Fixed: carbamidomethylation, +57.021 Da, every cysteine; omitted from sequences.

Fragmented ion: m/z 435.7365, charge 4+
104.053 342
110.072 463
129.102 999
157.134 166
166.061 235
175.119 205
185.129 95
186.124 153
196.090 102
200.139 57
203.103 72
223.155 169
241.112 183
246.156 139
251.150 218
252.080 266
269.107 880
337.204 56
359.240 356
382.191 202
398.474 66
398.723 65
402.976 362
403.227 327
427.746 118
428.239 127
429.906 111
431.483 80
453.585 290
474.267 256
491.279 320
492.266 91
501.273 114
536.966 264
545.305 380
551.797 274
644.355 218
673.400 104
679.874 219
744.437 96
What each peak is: 175.12 [y1 +R]; 246.16 [y2 +A]; 359.24 [y3 +L]; 474.27 [y4 +D]; 545.31 [y5 +A]; 673.40 [y6 +K]; 337.20 [y6 2+]; 744.44 [y7 +A]; 501.27 [y9 2+ +EQ]; 551.80 [y10 2+ +T]; 644.36 [y12 2+ +GK]; 429.91 [y12 3+]; 679.87 [y13 2+ +A]; 453.59 [y13 3+]; 491.28 [y14 3+ +L]; 536.97 [y15 3+ +H]; 402.98 [y15 4+]; 269.11 [b2 +MH]; 382.19 [b3 +L]; 427.75 [y8-H2O 2+]; 428.24 [y8-NH3 2+]; 492.27 [y9-H2O 2+]; 241.11 [a2]; 431.48 [p-NH3 4+]; 157.13 [internal LA-CO]; 185.13 [internal LA]; 186.12 [internal GK]; 200.14 [internal AK]; 223.16 [internal HL-CO]; 251.15 [internal HL]; 104.05 [imm. M]; 110.07 [imm. H]; 403.23 [y15 4+ iso1]
Leading candidate: MHLAGKTEQAKADLAR
ID confidence: near certain, 99%
Other contenders: none found
Mods: none
Chemical formula: C73H126N24O23S
Matched intensity: 80%
Source protein: 28 kDa heat- and acid-stable phosphoprotein (PDAP1, Q13442)
Protein's organism: Homo sapiens
Measured neutral mass: 1738.917 Da

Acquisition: The sample was prepared from Homo sapiens. Sample details: strain: K562; material: cytoplasmic fraction; extract: total protein; method: nanoLC-MS/MS Q Exactive Plus, data-dependent; fraction: unfractionated. Proteins were proteolysed with trypsin. These are HCD spectra.